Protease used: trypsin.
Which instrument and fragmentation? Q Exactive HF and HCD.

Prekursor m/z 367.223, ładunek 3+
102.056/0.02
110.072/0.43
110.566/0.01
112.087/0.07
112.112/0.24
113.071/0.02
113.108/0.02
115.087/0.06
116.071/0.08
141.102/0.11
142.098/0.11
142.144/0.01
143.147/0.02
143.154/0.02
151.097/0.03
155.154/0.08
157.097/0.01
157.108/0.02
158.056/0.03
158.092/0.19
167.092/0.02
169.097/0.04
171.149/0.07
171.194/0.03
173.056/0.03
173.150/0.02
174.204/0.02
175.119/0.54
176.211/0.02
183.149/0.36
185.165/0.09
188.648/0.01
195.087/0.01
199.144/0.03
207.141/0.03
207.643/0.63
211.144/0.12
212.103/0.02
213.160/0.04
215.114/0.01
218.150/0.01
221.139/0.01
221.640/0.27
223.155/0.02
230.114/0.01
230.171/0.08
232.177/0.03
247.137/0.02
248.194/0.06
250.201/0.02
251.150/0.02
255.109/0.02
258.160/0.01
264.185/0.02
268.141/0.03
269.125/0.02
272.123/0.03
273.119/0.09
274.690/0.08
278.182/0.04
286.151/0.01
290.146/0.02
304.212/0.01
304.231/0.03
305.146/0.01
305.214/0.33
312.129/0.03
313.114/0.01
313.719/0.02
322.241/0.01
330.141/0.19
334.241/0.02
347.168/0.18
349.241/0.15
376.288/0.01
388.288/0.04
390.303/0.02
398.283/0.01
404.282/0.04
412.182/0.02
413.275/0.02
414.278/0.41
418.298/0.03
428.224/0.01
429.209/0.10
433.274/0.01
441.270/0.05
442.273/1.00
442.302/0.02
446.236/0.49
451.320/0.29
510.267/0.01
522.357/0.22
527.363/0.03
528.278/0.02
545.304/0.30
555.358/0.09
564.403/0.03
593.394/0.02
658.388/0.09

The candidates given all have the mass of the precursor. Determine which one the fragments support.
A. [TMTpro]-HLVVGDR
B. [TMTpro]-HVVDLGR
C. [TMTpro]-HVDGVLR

Pick A, [TMTpro]-HLVVGDR. Ion types: b and y; matched: 10 for A, 4 for B and 4 for C.

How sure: 99%
Ions assigned: 175.119 = y1, 290.146 = y2, 347.168 = y3, 446.236 = y4, 545.304 = y5, 658.388 = y6, 442.273 = b1, 221.640 = b1²⁺, 555.358 = b2, 278.182 = b2²⁺, 157.108 = y1-H2O, 158.092 = y1-NH3, 273.119 = y2-NH3, 330.141 = y3-NH3, 428.224 = y4-H2O, 429.209 = y4-NH3, 528.278 = y5-NH3, 414.278 = a1, 527.363 = a2, 157.097 = internal VG, 171.149 = internal VV-CO, 173.056 = internal GD, 185.165 = internal LV-CO, 199.144 = internal VV, 213.160 = internal LV, 272.123 = internal VGD, 110.072 = Imm-H, 112.087 = Imm-R-NH3, 305.214 = whole tag